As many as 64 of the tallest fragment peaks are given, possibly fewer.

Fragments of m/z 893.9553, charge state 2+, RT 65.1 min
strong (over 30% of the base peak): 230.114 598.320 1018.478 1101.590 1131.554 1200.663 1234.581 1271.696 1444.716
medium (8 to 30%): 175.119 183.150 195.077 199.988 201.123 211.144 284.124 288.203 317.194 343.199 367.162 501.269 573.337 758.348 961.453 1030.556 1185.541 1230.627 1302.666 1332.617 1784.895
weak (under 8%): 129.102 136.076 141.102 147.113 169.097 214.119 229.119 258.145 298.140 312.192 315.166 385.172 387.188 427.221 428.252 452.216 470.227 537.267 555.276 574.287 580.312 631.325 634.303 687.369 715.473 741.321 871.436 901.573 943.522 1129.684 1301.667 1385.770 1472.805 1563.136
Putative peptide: TQLPLTDFIC[Carbamidomethyl]PPQEK, very strong, 99%
Mods: carbamidomethylation on C10; Molecular formula: C80H127N19O25S; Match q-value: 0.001; Protein match: S-methyl-5-thioribose kinase (mtnK, A0A0B7GTS0); Location: 142-156; Order not fixed by the main ion series: T1-Q2, P4-L5, T6-F8, P12-E14
Ion assignments: 129.102 [y1-H2O], 147.113 [y1], 230.114 [b2], 258.145 [y2-H2O], 312.192 [PLT internal], 343.199 [b3], 387.188 [y3-NH3], 427.221 [y7-H2O^2+], 452.216 [PPQE internal], 501.269 [y4], 574.287 [PLTDF internal], 580.312 [y5-H2O], 598.320 [y5], 687.369 [PLTDFI internal], 741.321 [y6-NH3], 758.348 [y6], 871.436 [y7], 1234.581 [y10], 1444.716 [y12]

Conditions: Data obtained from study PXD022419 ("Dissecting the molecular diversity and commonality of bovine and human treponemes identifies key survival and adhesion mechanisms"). Sample conditions: organism: Treponema phagedenis; material: cell pellet. Proteins were cut into peptides with trypsin. The mass spectrometer used for acquisition was Q Exactive.